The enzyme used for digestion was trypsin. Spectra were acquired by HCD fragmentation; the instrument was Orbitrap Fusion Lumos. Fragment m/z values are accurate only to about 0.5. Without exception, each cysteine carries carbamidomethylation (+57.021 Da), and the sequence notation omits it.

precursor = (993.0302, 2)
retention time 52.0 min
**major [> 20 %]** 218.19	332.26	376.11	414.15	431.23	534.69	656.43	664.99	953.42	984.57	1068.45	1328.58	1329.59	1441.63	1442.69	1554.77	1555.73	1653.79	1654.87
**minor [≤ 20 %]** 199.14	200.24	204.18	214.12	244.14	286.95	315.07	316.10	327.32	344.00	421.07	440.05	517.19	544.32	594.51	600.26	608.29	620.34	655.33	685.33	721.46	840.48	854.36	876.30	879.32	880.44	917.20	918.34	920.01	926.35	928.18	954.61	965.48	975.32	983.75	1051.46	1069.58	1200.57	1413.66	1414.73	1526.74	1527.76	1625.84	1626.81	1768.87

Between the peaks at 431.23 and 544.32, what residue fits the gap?
Between the peaks lies a gap of 113.09, matching leucine or isoleucine (L/I), for which the residue mass is 113.08.

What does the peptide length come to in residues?
It contains 17 residues.

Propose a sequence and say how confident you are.
RLQEQNAIDMEIIVNAK (0.99)

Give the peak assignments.
1328.58 = b11 | 1441.63 = b12 | 1068.45 = b9 | 664.99 = b11²⁺ | 1554.77 = b13 | 1329.59 = b11 isotope | 332.26 = y3 | 431.23 = y4 | 1442.69 = b12 isotope | 1555.73 = b13 isotope | 534.69 = b9²⁺ | 953.42 = b8 | 414.15 = y4-NH3 | 1653.79 = b14 | 218.19 = y2 | 1654.87 = b14 isotope | 544.32 = y5 | 1069.58 = b9 isotope | 1526.74 = a13 | 315.07 = y3-NH3 | 1625.84 = a14 | 920.01 = b16²⁺ | 517.19 = y9²⁺ | 840.48 = b7 | 1051.46 = b9-NH3 | 954.61 = b8 isotope | 1413.66 = a12 | 200.24 = y2-H2O | 655.33 = b5

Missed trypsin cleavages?
Yes: after R1 (1 in all).